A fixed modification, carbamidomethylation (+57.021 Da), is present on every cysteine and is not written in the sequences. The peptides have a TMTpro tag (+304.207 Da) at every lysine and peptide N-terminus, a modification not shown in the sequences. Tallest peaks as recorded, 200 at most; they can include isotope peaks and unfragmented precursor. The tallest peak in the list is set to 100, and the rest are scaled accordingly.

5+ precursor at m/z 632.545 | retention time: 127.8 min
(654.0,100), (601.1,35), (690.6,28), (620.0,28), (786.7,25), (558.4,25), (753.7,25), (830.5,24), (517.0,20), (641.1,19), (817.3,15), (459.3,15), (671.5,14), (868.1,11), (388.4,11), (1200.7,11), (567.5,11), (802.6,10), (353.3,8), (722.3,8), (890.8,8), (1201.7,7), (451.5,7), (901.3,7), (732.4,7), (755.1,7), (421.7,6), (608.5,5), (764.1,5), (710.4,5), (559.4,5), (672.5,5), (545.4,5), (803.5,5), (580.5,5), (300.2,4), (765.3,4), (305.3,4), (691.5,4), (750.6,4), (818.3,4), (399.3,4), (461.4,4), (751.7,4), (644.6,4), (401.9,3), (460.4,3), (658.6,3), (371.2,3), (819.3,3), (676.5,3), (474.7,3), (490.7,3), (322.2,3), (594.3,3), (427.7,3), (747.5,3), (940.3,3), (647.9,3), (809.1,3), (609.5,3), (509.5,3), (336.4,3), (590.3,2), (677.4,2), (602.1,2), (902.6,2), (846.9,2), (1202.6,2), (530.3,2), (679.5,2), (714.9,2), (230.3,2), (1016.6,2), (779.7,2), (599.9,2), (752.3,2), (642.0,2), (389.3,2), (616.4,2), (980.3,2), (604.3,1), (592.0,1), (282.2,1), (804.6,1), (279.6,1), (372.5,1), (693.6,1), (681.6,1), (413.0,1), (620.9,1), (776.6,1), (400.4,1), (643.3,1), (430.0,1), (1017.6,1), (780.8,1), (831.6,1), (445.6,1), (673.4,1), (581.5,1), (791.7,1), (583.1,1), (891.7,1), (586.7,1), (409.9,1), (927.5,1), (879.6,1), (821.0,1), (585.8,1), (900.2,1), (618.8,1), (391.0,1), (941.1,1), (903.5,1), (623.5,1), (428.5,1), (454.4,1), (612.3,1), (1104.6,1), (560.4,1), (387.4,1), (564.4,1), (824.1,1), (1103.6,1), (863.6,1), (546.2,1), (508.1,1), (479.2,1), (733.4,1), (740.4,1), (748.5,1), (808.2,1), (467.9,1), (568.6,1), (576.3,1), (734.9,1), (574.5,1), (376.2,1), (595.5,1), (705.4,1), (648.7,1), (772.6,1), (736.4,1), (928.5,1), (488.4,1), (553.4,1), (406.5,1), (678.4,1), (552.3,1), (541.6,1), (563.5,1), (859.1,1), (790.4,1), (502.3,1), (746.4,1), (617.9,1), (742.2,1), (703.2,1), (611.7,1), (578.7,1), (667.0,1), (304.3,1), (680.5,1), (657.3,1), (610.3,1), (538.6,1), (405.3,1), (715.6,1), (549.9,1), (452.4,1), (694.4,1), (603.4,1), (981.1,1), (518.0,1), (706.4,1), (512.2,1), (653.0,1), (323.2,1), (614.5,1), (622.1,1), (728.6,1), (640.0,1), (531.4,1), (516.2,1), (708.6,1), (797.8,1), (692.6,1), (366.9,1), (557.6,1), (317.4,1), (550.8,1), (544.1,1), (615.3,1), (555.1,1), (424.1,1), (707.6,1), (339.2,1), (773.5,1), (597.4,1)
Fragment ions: 322.2 -> y2; 459.3 -> y3; 558.4 -> y4; 671.5 -> y5; 802.6 -> y6; 1200.7 -> y10; 601.1 -> y10(2+); 817.3 -> y11(2+); 890.8 -> y12(2+); 940.3 -> y13(2+); 461.4 -> b1; 353.3 -> b3(2+); 517.0 -> b6(2+); 567.5 -> b7(2+); 641.1 -> b8(2+); 690.6 -> b9(2+); 764.1 -> b10(2+); 654.0 -> b11(3+); 753.7 -> b14(3+); 786.7 -> b15(3+); 830.5 -> b16(3+); 868.1 -> b17(3+); 305.3 -> y2-NH3; 460.4 -> y3 iso1; 559.4 -> y4 iso1; 672.5 -> y5 iso1; 803.5 -> y6 iso1; 1201.7 -> y10 iso1
Best candidate: REDIVDTM[+15.9949]VFKPSDVMLVHFR 0.99
PTMs: oxidation on M8; Elemental formula: C129[13C]14H230N32[15N]4O39S2; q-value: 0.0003; Protein: Ataxin-2-like protein (ATXN2L, Q8WWM7); Position in protein: 176-196; Protein's organism: Homo sapiens; Order not shown by the fragments: E2-D3, I4-D6, P12-D14, F20-R21

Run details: This one is from Homo sapiens. Sample conditions: strain: HEK293T; material: cell lysate, soluble fraction after heating; treatment: thermal gradient 42-62 °C (PISA); fraction: 2. The digest was prepared with trypsin. Acquired on Orbitrap Eclipse with CID. MS2 resolution: low (0.5 m/z tolerance).